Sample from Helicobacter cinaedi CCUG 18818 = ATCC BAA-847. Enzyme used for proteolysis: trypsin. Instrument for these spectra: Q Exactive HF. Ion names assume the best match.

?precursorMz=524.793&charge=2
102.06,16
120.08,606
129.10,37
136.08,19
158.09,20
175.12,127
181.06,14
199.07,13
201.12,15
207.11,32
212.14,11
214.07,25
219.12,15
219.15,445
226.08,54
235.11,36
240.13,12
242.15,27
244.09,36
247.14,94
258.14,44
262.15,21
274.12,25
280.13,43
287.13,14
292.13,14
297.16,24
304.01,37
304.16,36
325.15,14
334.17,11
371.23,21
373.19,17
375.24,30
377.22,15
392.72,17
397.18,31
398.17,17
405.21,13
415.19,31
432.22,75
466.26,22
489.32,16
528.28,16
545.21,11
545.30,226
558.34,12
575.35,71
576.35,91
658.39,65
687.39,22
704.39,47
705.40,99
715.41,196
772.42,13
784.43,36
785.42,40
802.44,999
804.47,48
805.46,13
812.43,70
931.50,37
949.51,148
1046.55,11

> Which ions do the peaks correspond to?
175.12 [y1]; 304.16 [y2]; 432.22 [y3]; 545.30 [y4]; 658.39 [y5]; 715.41 [y6]; 802.44 [y7]; 949.51 [y8]; 247.14 [b2]; 334.17 [b3]; 158.09 [y1-NH3]; 287.13 [y2-NH3]; 415.19 [y3-NH3]; 528.28 [y4-NH3]; 784.43 [y7-H2O]; 785.42 [y7-NH3]; 392.72 [y7-H2O^2]; 931.50 [y8-H2O]; 466.26 [y8-H2O^2]; 373.19 [b4-H2O]; 219.15 [a2]; 207.11 [internal FS-CO]; 235.11 [internal FS]; 240.13 [internal SGI-H2O]; 242.15 [internal LQ]; 258.14 [internal SGI]; 274.12 [internal FSG-H2O]; 292.13 [internal FSG]; 371.23 [internal SGIL]; 405.21 [internal FSGI]; 102.06 [immonium E]; 120.08 [immonium F]

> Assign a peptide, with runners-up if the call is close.
VFSGILQER [high]

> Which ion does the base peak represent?
m/z 802.44 corresponds to y7, i.e. the last 7 residues (SGILQER), charge 1+.